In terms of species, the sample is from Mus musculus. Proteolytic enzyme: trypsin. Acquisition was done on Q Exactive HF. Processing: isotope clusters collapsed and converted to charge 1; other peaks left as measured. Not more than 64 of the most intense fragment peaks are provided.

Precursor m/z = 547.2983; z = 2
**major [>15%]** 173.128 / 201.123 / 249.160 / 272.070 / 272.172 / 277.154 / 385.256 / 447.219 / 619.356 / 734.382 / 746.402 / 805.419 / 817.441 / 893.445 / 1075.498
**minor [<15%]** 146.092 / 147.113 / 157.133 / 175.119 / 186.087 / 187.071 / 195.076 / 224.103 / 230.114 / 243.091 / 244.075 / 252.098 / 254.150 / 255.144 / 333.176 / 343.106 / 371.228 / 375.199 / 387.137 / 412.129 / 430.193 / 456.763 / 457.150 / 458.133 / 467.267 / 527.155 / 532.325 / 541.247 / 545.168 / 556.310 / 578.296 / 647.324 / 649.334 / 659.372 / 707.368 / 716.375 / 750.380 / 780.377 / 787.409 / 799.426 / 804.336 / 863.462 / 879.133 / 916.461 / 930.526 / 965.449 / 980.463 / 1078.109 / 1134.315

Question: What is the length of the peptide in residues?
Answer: 10 residues long.

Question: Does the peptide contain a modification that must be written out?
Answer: No reportable modification.

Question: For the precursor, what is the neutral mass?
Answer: That works out to 1092.582 Da: (m/z − 1.00728) × 2.

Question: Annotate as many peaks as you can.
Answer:
147.113  y1 +K
333.176  y3 +AD
447.219  y4 +N
659.372  y6 +LV
746.402  y7 +S
817.441  y8 +A
930.526  y9 +I
277.154  b2 +YI
430.193  y4-NH3
799.426  y8-H2O
456.763  y9-H2O^2
249.160  a2
371.228  internal ASLV

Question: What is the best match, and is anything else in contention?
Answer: YIASLVNADK
Reliability: secure
Next best: -

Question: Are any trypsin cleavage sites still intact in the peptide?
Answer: No, none.

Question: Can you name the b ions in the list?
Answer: b2.

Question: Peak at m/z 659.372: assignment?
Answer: The m/z 659.372 peak is y6, meaning the last 6 residues (LVNADK), charge 1+.

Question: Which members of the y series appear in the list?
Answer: y1, y3, y4, y6, y7, y8 and y9.